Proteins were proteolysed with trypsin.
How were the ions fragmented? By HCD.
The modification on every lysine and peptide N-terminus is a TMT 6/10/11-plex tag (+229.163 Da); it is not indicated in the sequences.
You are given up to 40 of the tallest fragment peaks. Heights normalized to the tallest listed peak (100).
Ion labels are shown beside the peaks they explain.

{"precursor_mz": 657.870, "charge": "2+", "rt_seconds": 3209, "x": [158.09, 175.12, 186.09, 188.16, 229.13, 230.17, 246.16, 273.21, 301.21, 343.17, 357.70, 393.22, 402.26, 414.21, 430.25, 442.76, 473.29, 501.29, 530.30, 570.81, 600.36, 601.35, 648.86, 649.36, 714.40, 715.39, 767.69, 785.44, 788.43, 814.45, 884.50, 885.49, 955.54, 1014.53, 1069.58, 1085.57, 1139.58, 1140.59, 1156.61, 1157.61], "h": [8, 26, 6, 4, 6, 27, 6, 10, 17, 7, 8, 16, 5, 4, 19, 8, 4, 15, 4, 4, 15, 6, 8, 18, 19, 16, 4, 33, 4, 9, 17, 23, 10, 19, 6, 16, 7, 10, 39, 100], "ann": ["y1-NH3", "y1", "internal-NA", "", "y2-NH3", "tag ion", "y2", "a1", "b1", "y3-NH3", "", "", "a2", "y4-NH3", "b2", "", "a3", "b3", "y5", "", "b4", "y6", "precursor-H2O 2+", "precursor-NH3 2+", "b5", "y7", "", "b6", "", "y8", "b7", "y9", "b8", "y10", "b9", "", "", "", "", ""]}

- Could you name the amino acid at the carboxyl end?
  R, arginine.

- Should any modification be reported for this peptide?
  No, nothing to report.

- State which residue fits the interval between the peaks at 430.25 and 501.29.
  Spacing 71.04 -> alanine (A), residue mass 71.04.

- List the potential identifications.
  AEAVNAVANAR
How sure: 0.99
Other possibilities: nothing close

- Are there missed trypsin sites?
  Missed cleavages: none.